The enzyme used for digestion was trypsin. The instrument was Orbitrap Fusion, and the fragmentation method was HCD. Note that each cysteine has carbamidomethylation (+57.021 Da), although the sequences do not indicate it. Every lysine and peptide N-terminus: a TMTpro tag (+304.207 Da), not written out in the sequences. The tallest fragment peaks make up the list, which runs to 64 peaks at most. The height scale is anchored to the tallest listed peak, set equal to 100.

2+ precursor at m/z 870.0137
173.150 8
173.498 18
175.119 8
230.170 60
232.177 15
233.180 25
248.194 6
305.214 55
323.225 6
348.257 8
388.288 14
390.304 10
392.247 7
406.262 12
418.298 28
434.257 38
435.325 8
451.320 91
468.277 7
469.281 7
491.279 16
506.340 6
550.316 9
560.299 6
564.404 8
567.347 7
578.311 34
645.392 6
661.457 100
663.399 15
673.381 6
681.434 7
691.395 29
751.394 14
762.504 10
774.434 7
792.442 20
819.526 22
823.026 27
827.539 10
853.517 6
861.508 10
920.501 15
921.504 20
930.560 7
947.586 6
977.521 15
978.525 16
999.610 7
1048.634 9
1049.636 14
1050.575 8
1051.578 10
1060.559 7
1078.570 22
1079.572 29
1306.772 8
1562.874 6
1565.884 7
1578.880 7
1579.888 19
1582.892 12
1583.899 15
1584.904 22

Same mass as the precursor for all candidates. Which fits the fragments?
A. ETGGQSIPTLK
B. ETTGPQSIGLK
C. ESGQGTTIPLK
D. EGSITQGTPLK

Answer: D
A count of matched b and y ions gives 5 for A, 3 for B, 6 for C and 15 for D.

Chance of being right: 0.99
Marked peaks: 451.32: y1; 564.40: y2; 661.46: y3; 762.50: y4; 819.53: y5; 947.59: y6; 1048.63: y7; 434.26: b1; 491.28: b2; 578.31: b3; 691.40: b4; 792.44: b5; 920.50: b6; 977.52: b7; 1078.57: b8; 930.56: y6-NH3; 560.30: b3-H2O; 673.38: b4-H2O; 774.43: b5-H2O; 1060.56: b8-H2O; 406.26: a1; 550.32: a3; 663.40: a4; 1050.58: a8; 861.51: parent-NH3 2+; 305.21: whole tag; 978.53: b7 isotope; 1051.58: a8 isotope; 1079.57: b8 isotope